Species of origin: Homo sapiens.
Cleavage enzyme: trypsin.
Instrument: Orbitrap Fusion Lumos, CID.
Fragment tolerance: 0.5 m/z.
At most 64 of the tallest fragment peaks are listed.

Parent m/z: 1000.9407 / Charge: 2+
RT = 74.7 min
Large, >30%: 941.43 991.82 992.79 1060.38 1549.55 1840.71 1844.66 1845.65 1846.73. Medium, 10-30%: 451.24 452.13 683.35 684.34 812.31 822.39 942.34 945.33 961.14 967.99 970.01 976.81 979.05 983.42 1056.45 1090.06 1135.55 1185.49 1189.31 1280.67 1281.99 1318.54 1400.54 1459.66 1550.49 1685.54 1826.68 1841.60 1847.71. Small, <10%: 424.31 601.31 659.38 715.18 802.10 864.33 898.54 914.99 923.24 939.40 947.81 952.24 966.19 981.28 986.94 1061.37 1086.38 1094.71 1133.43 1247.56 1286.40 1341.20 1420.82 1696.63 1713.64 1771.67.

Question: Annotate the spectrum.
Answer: 424.31 a1, 451.24 y3, 452.13 b1, 601.31 b2, 683.35 y5, 715.18 b3, 812.31 y6, 941.43 y7, 942.34 y7 M+1, 945.33 b5, 991.82 prec-H2O²⁺, 1056.45 y8, 1060.38 b6, 1061.37 b6 M+1, 1185.49 y9, 1189.31 b7, 1286.40 y10, 1318.54 b8, 1400.54 y11, 1549.55 y12, 1696.63 b11-NH3, 1713.64 b11, 1826.68 b12

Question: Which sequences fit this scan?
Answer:
1. [+304.2071]-FC[+45.9877]NTEDEETMYLR - 99%

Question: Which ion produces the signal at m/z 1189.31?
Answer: That peak, m/z 1189.31, is b7: the first 7 residues (FCNTEDE), charge 1+.